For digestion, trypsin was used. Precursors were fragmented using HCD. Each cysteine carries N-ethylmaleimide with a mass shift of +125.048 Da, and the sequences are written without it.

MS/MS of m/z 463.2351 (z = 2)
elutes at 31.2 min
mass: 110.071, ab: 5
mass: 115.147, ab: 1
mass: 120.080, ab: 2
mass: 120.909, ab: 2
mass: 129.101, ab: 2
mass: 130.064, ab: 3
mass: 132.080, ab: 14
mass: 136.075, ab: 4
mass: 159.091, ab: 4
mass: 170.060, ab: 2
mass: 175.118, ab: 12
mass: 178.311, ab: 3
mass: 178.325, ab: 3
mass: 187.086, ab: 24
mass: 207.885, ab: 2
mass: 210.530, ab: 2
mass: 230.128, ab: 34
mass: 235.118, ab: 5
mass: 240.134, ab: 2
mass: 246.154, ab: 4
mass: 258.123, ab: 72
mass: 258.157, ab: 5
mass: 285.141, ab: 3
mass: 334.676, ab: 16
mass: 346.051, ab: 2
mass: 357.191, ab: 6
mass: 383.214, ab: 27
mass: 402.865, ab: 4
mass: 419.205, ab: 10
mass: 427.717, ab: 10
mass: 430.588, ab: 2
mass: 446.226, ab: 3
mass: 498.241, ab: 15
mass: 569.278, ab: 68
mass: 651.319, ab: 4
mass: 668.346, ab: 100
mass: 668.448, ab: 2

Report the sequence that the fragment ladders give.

The precursor at m/z 463.2351 with charge 2+ has a neutral mass of 924.456 Da.

Start at 19.018 (water plus a proton) and follow the y series from the C-terminus:
y1 175.118: +156.100 = R
y2 246.154: +71.036 = A
y3 383.214: +137.060 = H
y4 498.241: +115.027 = D
y5 569.278: +71.037 = A
y6 668.346: +99.068 = V
Delta (MH+ - last y): 257.12 = perhaps A + W, or E + Q (order unknown)

b ladder from the N-terminus, baseline proton = 1.007:
b2 258.123: +257.116 = perhaps A + W, or E + Q (order unknown)
b3 357.191: +99.068 = V

These singly charged ions give only part of the sequence: <gap 257.116>VADHAR.

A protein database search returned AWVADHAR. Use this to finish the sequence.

The gap of 257.116 is AW, calculated 257.116.
Whole peptide: calculated 924.457 Da, measured 924.456.

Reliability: firm, 99%
Matched peaks:
668.35  y6+
258.12  b2+
569.28  y5+
230.13  a2+
383.21  y3+
334.68  y6++
498.24  y4+
175.12  y1+
427.72  y7++
419.21  y7-NH3++
357.19  b3+
110.07  immonium H
246.15  y2+
651.32  y6-NH3+
159.09  immonium W
285.14  y5++